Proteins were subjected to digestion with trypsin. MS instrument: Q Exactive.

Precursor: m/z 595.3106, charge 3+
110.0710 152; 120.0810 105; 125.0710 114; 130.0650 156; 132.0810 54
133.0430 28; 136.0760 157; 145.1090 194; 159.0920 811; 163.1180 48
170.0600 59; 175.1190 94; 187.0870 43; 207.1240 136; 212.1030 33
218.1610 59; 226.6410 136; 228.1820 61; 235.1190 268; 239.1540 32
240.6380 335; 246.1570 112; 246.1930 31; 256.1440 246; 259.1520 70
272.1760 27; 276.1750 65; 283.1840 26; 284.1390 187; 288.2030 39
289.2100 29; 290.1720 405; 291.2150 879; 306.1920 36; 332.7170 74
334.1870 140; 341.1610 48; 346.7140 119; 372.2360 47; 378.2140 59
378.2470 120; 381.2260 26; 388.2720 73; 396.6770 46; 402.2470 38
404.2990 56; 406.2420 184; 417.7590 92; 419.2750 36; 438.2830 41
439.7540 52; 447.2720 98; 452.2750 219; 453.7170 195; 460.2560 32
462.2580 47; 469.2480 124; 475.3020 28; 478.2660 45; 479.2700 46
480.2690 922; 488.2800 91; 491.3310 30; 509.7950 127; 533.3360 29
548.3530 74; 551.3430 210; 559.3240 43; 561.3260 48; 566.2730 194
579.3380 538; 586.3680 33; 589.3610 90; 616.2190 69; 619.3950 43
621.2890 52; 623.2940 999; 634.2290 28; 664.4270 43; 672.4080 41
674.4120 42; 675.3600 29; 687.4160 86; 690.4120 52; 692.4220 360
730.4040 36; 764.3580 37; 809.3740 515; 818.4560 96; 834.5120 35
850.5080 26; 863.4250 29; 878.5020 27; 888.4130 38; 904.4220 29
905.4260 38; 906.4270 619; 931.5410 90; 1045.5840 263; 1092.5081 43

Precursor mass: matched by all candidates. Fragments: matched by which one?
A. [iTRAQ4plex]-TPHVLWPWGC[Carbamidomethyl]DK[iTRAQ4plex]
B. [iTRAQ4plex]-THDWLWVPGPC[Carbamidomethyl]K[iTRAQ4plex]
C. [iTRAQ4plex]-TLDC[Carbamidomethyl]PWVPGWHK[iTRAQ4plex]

A, i.e. [iTRAQ4plex]-TPHVLWPWGC[Carbamidomethyl]DK[iTRAQ4plex].

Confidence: 99%
Peak assignments: 291.2150 is y1+ | 406.2420 is y2+ | 566.2730 is y3+ | 623.2940 is y4+ | 809.3740 is y5+ | 906.4270 is y6+ | 453.7170 is y6++ | 1092.5081 is y7+ | 246.1570 is b1+ | 480.2690 is b3+ | 240.6380 is b3++ | 579.3380 is b4+ | 290.1720 is b4++ | 692.4220 is b5+ | 346.7140 is b5++ | 878.5020 is b6+ | 439.7540 is b6++ | 488.2800 is b7++ | 396.6770 is y5-NH3++ | 888.4130 is y6-H2O+ | 462.2580 is b3-H2O+ | 561.3260 is b4-H2O+ | 674.4120 is b5-H2O+ | 479.2700 is b7-H2O++ | 218.1610 is a1+ | 452.2750 is a3+ | 551.3430 is a4+ | 664.4270 is a5+ | 850.5080 is a6+ | 207.1240 is internal-PH-CO | 235.1190 is internal-PH | 256.1440 is internal-WP-CO | 284.1390 is internal-WP | 334.1870 is internal-PHV | 341.1610 is internal-PWG | 447.2720 is internal-PHVL | 616.2190 is internal-PWGC[Carbamidomethyl]D | 730.4040 is internal-PHVLWP | 110.0710 is immonium H | 133.0430 is immonium C(cam) | 159.0920 is immonium W | 145.1090 is whole tag